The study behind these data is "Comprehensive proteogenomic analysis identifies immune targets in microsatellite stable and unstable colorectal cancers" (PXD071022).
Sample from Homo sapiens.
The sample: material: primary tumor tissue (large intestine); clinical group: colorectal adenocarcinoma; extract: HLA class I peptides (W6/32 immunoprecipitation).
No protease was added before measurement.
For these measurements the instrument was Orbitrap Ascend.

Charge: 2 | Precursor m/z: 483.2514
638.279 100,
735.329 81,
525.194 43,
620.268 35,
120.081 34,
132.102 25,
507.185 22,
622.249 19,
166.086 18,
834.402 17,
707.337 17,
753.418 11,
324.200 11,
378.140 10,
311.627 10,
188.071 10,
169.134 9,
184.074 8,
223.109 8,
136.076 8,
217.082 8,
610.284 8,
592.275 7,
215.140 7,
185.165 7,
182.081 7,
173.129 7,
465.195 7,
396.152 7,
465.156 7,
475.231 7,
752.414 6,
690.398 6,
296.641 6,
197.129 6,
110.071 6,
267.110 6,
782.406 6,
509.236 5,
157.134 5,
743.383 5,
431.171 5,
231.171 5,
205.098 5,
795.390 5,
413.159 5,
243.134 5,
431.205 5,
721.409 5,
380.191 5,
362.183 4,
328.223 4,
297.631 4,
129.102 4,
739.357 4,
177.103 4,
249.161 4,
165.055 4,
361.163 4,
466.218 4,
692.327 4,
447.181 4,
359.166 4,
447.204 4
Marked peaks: 132.10: y1 +L, 231.17: y2 +V, 328.22: y3 +P, 396.15: b3 +EEH, 525.19: b4 +E, 638.28: b5 +L, 735.33: b6 +P, 834.40: b7 +V, 378.14: b3-H2O, 507.19: b4-H2O, 620.27: b5-H2O, 359.17: b6-H2O^2+, 610.28: a5, 707.34: a6, 169.13: int(PV-CO), 197.13: int(PV), 215.14: int(EL-CO), 243.13: int(EL), 267.11: int(EH), 362.18: int(HEL-H2O), 380.19: int(HEL), 509.24: int(EHEL), 110.07: imm H
Possible sequences: {"EEHELPVL": 0.98}
PTMs: none
Chemical formula: C43H68N10O15
Theoretical neutral mass: 964.4866 Da
Mass error: +1.7 ppm
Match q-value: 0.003
Protein match: SAM and SH3 domain-containing protein 3 (SASH3, O75995)
Residues: 134-141
Stretches of unproven order: E1-H3